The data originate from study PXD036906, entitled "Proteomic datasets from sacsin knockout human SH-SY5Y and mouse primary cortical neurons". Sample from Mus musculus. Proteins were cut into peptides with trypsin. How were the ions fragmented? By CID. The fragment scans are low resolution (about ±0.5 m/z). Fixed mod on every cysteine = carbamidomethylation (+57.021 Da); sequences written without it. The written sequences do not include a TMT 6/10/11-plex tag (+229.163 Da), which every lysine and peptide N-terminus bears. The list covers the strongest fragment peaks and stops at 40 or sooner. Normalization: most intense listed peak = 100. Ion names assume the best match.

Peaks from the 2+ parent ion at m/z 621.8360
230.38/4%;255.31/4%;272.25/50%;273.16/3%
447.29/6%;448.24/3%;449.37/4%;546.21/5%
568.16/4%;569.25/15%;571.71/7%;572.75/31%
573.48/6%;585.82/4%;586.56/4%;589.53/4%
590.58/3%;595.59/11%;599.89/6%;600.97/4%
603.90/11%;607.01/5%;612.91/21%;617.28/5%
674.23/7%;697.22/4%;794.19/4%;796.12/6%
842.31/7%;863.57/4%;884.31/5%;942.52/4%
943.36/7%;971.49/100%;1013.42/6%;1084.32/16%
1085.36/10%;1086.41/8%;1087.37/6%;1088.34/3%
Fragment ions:
* 272.25 = y2
* 569.25 = y5
* 697.22 = y7
* 942.52 = y10
* 546.21 = b4
* 617.28 = b5
* 674.23 = b6
* 842.31 = b8
* 971.49 = b9
* 612.91 = prec-18^2
Plausible peptides:
- AGSTAGPAEPR (99%)
Calculated monoisotopic mass: 1241.6567 Da; Precursor error: +0.6 ppm; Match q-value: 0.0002; Protein match: Paralemmin-1 (Palm, Q9Z0P4); Residues: 246-256; Measured neutral mass: 1241.657 Da; Peptide ends: one end was not made by the enzyme